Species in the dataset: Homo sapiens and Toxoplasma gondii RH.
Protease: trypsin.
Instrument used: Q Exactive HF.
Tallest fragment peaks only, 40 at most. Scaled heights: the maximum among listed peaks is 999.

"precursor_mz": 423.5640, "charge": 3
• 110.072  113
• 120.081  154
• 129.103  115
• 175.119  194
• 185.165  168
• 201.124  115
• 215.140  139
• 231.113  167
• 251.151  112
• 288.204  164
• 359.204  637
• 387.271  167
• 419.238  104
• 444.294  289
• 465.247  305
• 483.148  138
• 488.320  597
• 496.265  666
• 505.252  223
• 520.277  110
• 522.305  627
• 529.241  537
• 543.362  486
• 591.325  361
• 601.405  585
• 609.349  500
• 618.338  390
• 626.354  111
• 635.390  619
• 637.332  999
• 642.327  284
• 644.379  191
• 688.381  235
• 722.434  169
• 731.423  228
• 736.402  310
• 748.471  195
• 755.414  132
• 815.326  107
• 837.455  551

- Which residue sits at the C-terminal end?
  Arginine [R].

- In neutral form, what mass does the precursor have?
  That works out to 1267.670 Da: (m/z − 1.00728) × 3.

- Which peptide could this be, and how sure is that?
  QFGVDILHPSR
Match confidence: very high, 99%

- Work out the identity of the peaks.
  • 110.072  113 H immonium
• 120.081  154 F immonium
• 129.103  115 ?
• 175.119  194 y1
• 185.165  168 ?
• 201.124  115 ?
• 215.140  139 ?
• 231.113  167 ?
• 251.151  112 ?
• 288.204  164 ?
• 359.204  637 y3
• 387.271  167 ?
• 419.238  104 y7^2+
• 444.294  289 ?
• 465.247  305 ?
• 483.148  138 ?
• 488.320  597 ?
• 496.265  666 y4
• 505.252  223 ?
• 520.277  110 ?
• 522.305  627 ?
• 529.241  537 b5-H2O
• 543.362  486 ?
• 591.325  361 ?
• 601.405  585 ?
• 609.349  500 y5
• 618.338  390 ?
• 626.354  111 ?
• 635.390  619 ?
• 637.332  999 ?
• 642.327  284 b6-H2O
• 644.379  191 ?
• 688.381  235 ?
• 722.434  169 y6
• 731.423  228 ?
• 736.402  310 ?
• 748.471  195 ?
• 755.414  132 b7-H2O
• 815.326  107 ?
• 837.455  551 y7

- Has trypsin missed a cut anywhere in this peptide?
  Count: 0.

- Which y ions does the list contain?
  y1, y3, y4, y5, y6 and y7.

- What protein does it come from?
  40S ribosomal protein S24 (TGVEG_215460, A0A125YKH1, Toxoplasma gondii), residues 156 to 166; number of other genes with the same peptide: 1.